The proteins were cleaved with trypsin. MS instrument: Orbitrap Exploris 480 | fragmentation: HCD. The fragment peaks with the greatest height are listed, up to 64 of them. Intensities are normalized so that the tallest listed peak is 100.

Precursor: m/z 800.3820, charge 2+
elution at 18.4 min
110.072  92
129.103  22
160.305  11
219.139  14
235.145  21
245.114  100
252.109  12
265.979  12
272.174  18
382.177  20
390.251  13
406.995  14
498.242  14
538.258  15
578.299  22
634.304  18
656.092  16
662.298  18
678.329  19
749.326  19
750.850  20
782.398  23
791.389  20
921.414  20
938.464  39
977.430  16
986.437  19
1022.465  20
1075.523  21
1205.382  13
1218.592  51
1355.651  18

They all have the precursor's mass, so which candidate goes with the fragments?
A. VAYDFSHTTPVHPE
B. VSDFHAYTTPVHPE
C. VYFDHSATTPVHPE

C. Matches among the b and y ions: 9 for A, 9 for B and 14 for C.

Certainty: near certain, 99%
Interpreted peaks: 110.072 -> Imm-H; 235.145 -> a2; 245.114 -> y2; 382.177 -> y3; 538.258 -> y10++; 578.299 -> y5; 634.304 -> a5; 662.298 -> b5; 678.329 -> b12++; 749.326 -> b6; 750.850 -> y13++; 791.389 -> prec-H2O++; 921.414 -> b8; 938.464 -> y9; 1022.465 -> b9; 1075.523 -> y10; 1218.592 -> b11; 1355.651 -> b12